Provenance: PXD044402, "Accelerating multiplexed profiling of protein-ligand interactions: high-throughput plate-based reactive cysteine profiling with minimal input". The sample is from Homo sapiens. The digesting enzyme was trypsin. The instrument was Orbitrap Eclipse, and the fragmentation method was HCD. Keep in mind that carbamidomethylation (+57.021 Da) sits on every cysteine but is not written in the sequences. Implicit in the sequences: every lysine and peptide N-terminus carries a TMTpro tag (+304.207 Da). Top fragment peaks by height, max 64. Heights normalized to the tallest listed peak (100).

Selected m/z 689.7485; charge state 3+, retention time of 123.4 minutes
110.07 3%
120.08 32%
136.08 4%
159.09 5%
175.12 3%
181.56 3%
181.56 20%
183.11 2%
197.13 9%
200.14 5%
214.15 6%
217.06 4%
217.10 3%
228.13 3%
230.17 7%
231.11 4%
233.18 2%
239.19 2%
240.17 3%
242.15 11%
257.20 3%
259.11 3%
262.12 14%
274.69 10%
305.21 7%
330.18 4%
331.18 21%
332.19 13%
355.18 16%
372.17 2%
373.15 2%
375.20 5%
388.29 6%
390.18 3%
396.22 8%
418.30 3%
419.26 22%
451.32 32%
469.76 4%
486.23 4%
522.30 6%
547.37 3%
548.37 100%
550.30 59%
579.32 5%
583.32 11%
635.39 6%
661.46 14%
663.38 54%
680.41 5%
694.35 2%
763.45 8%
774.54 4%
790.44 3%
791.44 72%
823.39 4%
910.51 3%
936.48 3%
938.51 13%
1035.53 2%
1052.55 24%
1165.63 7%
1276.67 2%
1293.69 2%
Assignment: NMLQFNLQILPK (prob. 99%)
Modified residues: only the fixed ones; Calculated monoisotopic mass: 2066.2207 Da; Error: +1.4 ppm; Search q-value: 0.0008; Protein match: Eukaryotic translation initiation factor 3 subunit D (EIF3D, O15371)
Assignments:
  120.08 Imm-F
  200.14 int(NL-CO)
  214.15 int(LQ-CO)
  228.13 int(NL)
  242.15 int(LQ)
  262.12 int(FN)
  274.69 y2^2+
  305.21 intact tag
  375.20 int(FNL)
  390.18 int(QFN)
  419.26 b1
  451.32 y1
  522.30 a2
  548.37 y2
  550.30 b2
  635.39 a3
  661.46 y3
  663.38 b3
  763.45 a4
  774.54 y4
  791.44 b4
  910.51 a5
  938.51 b5
  1035.53 b6-NH3
  1052.55 b6
  1165.63 b7
  1276.67 b8-NH3
  1293.69 b8